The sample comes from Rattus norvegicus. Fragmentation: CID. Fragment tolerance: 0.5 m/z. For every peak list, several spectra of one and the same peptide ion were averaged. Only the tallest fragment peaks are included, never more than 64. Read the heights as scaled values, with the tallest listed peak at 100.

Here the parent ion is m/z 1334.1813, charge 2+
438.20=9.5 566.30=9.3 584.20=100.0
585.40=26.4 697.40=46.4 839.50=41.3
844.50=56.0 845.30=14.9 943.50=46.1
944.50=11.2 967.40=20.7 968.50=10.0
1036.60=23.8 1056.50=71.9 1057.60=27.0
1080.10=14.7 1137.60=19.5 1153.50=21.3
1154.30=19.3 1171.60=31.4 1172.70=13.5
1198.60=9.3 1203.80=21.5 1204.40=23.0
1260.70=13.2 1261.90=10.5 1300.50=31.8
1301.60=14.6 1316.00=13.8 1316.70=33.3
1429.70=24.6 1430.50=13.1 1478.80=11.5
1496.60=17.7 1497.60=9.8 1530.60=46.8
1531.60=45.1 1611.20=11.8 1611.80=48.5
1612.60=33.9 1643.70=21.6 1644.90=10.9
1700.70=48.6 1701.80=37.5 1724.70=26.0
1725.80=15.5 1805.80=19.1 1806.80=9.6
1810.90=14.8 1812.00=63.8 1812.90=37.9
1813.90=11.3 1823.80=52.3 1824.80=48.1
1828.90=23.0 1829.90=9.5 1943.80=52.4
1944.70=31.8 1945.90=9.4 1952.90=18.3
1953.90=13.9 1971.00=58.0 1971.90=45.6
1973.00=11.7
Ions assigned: y5 584.20; y6 +L 697.40; y7 +F 844.50; y8 +V 943.50; y9 +I 1056.50; y10 +D 1171.60; y11 +E 1300.50; y12 +E 1429.70; y13 +T 1530.60; y14 +L 1643.70; y15 +G 1700.70; y16 +Q 1828.90; y17 +D 1943.80; y18²⁺ +K 1036.60; y19²⁺ +S 1080.10; y21²⁺ +TF 1204.40; y22²⁺ +I 1260.70; b7 839.50; b8 +Q 967.40; b10 +GL 1137.60; b13 +TEE 1496.60; b14 +D 1611.80; b15 +I 1724.70; b16 +V 1823.80; b17 +F 1971.00; y5-H2O 566.30; y16-H2O 1810.90; b13-H2O 1478.80; b16-H2O 1805.80; b17-H2O 1952.90; y20²⁺ or y10-H2O 1153.50; y8 13C 944.50; b8 13C 968.50; y9 13C 1057.60; y10 13C 1172.70; y11 13C 1301.60; y12 13C 1430.50; b13 13C 1497.60; y13 13C 1531.60; y15 13C 1701.80; b15 13C 1725.80; b16 13C 1824.80; y16 13C 1829.90; y17 13C 1944.70; b17 13C 1971.90
Match: FITFSKDQGLTEEDIVFLPQPDK
Match confidence: confident
Chemical formula: C123H187N27O39; Monoisotopic mass: 2666.3479 Da; Share of listed intensity explained: 79%; Backbone bonds with an ion: 17 of 22; Protein: Prostaglandin-H2 D-isomerase (Ptgds, P22057); Position in protein: 163-185; Residues whose order the peaks leave open: T3-F4, P19-K23